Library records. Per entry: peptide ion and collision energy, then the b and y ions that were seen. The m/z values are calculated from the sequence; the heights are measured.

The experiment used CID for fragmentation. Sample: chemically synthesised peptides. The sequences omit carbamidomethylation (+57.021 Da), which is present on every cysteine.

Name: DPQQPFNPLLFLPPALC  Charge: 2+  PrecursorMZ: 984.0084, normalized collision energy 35
292.133;12 <y2>
460.222;37 <y4>
469.204;37 <b4>
557.275;999 <y5>
566.257;25 <b5>
670.359;212 <y6>
713.325;125 <b6>
817.428;125 <y7>
827.368;150 <b7>
924.421;75 <b8>
930.512;175 <y8>
1037.505;50 <b9>
1140.649;162 <y10>
1150.589;125 <b10>
1254.692;62 <y11>
1297.658;200 <b11>
1401.760;25 <y12>
1410.742;974 <b12>
1498.813;37 <y13>
1507.794;12 <b13>
1675.884;50 <b15>

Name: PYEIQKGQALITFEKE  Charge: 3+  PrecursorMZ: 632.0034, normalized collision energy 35
261.123;120 <b2>
276.155;60 <y2>
327.161;20 <y5++>
383.703;30 <y6++>
390.166;170 <b3>
405.198;60 <y3>
408.716;30 <b7++>
440.245;30 <y7++>
472.745;70 <b8++>
475.763;40 <y8++>
503.250;160 <b4>
508.264;100 <b9++>
539.793;60 <y9++>
552.266;170 <y4>
564.806;170 <b10++>
568.303;110 <y10++>
621.348;250 <b11++>
653.314;270 <y5>
671.872;80 <b12++>
696.380;90 <y12++>
745.406;110 <b13++>
752.922;410 <y13++>
759.404;70 <b6>
766.398;320 <y6>
809.927;210 <b14++>
816.425;100 <b7>
817.443;999 <y14++>
873.975;410 <b15++>
879.482;120 <y7>
898.975;380 <y15++>
944.484;40 <b8>
950.519;60 <y8>
1015.521;40 <b9>
1078.578;20 <y9>
1128.605;40 <b10>
1135.599;40 <y10>
1241.689;20 <b11>

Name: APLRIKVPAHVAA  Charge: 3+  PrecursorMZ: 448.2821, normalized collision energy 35
161.092;58 <y2>
169.097;29 <b2>
260.160;43 <y3>
283.158;232 <y6++>
332.692;130 <y7++>
340.234;145 <b6++>
389.769;999 <b7++>
397.219;29 <y4>
438.282;29 <b4>
468.257;29 <y5>
473.813;14 <b9++>
531.333;14 <y10++>
542.343;579 <b10++>
551.366;43 <b5>
565.309;507 <y6>
587.875;145 <y11++>
591.877;680 <b11++>
627.396;87 <b12++>
636.401;72 <y12++>
664.378;87 <y7>
679.461;130 <b6>
778.530;116 <b7>

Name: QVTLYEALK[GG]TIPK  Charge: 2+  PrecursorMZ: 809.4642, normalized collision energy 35
228.134;10 <b2>
244.166;699 <y2>
329.182;50 <b3>
357.250;460 <y3>
407.263;160 <y6++>
442.266;70 <b4>
458.297;659 <y4>
507.303;80 <y8++>
580.819;40 <b9++>
588.835;450 <y9++>
605.329;140 <b5>
631.343;30 <b10++>
645.377;140 <y10++>
687.885;160 <b11++>
695.901;509 <y11++>
700.435;969 <y5>
734.372;230 <b6>
736.411;210 <b12++>
745.435;220 <y12++>
813.519;140 <y6>
884.556;819 <y7>
918.493;290 <b8>
1013.599;999 <y8>
1160.631;260 <b9>
1176.662;879 <y9>
1261.679;370 <b10>
1289.746;130 <y10>
1374.763;899 <b11>
1390.794;390 <y11>
1471.816;60 <b12>
1489.862;90 <y12>

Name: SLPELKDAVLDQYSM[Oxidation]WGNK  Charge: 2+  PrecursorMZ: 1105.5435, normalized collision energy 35
427.219;20 <b4>
504.257;60 <y4>
540.303;50 <b5>
651.292;40 <y5>
655.354;10 <b12++>
668.398;20 <b6>
738.324;120 <y6>
783.425;110 <b7>
835.896;70 <y14++>
854.462;100 <b8>
892.438;150 <y15++>
901.387;110 <y7>
953.530;200 <b9>
956.959;20 <y16++>
975.469;20 <b17++>
1005.485;999 <y17++>
1029.446;280 <y8>
1032.491;60 <b18++>
1062.027;60 <y18++>
1066.614;160 <b10>
1144.473;260 <y9>
1181.641;290 <b11>
1257.557;360 <y10>
1309.700;50 <b12>
1356.625;130 <y11>
1427.662;180 <y12>
1472.763;90 <b13>
1542.689;280 <y13>
1559.795;30 <b14>
1670.784;80 <y14>
1706.831;40 <b15>
1783.868;10 <y15>
1892.910;50 <b16>

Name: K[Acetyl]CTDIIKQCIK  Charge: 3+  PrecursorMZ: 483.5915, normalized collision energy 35
147.113;30 <y1>
260.197;10 <y2>
274.647;10 <y4++>
330.655;70 <b5++>
331.143;170 <b2>
338.694;150 <y5++>
395.236;110 <y6++>
420.228;70 <y3>
432.191;40 <b3>
451.778;859 <y7++>
509.292;60 <y8++>
515.273;30 <b8++>
547.218;370 <b4>
548.286;380 <y4>
559.816;999 <y9++>
595.289;50 <b9++>
639.831;929 <y10++>
651.831;30 <b10++>
660.302;280 <b5>
676.381;430 <y5>
773.386;90 <b6>
789.465;90 <y6>
901.481;10 <b7>
902.549;20 <y7>
1017.576;10 <y8>

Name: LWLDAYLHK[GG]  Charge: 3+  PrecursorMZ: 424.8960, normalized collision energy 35
261.156;40 <y1>
300.171;509 <b2>
337.685;20 <y4++>
373.203;100 <y5++>
398.215;50 <y2>
413.255;50 <b3>
430.717;40 <y6++>
487.259;999 <y7++>
506.766;20 <b8++>
511.299;70 <y3>
528.282;30 <b4>
580.298;470 <y8++>
599.319;20 <b5>
674.362;50 <y4>
745.399;90 <y5>
860.426;30 <y6>

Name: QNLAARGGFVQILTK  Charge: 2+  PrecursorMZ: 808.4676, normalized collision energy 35
248.160;200 <y2>
356.193;67 <b3>
361.245;333 <y3>
474.329;266 <y4>
481.787;67 <y9++>
498.267;67 <b5>
507.778;200 <b10++>
571.807;666 <b11++>
595.356;67 <y11++>
602.387;266 <y5>
628.349;533 <b12++>
654.368;133 <b6>
684.891;200 <b13++>
687.417;133 <y13++>
701.456;200 <y6>
711.390;67 <b7>
735.415;266 <b14++>
744.438;400 <y14++>
768.411;533 <b8>
848.524;133 <y7>
915.480;266 <b9>
962.567;200 <y9>
1014.548;666 <b10>
1118.668;67 <y10>
1142.607;733 <b11>
1189.705;133 <y11>
1255.691;932 <b12>
1260.742;200 <y12>
1368.775;999 <b13>
1373.826;67 <y13>
1469.822;266 <b14>

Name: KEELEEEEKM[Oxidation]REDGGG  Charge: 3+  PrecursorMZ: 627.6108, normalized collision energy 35
258.145;23 <b2>
369.148;23 <y7++>
387.187;23 <b3>
433.195;46 <y8++>
434.152;11 <y5>
497.717;184 <y9++>
500.271;23 <b4>
508.725;23 <b8++>
562.238;92 <y10++>
572.772;34 <b9++>
590.253;69 <y6>
646.290;23 <b10++>
691.280;69 <y12++>
724.340;23 <b11++>
737.288;92 <y7>
747.822;149 <y13++>
758.357;57 <b6>
788.862;34 <b12++>
812.344;390 <y14++>
846.375;80 <b13++>
865.383;34 <y8>
874.886;11 <b14++>
876.865;999 <y15++>
887.399;92 <b7>
994.426;11 <y9>
1016.442;46 <b8>

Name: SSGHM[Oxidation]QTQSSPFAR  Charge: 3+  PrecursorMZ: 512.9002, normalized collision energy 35
175.071;40 <b2>
185.079;20 <b4++>
246.156;170 <y2>
289.158;50 <y5++>
322.626;20 <b6++>
332.674;30 <y6++>
369.152;20 <b4>
373.150;160 <b7++>
393.224;60 <y3>
396.704;80 <y7++>
437.180;460 <b8++>
447.227;40 <y8++>
480.696;220 <b9++>
490.277;999 <y4>
524.212;90 <b10++>
572.738;20 <b11++>
577.309;330 <y5>
584.774;30 <y10++>
644.246;90 <b6>
646.272;30 <b12++>
664.341;989 <y6>
681.815;160 <y12++>
745.293;70 <b7>
792.400;130 <y7>
873.352;40 <b8>
1047.416;20 <b10>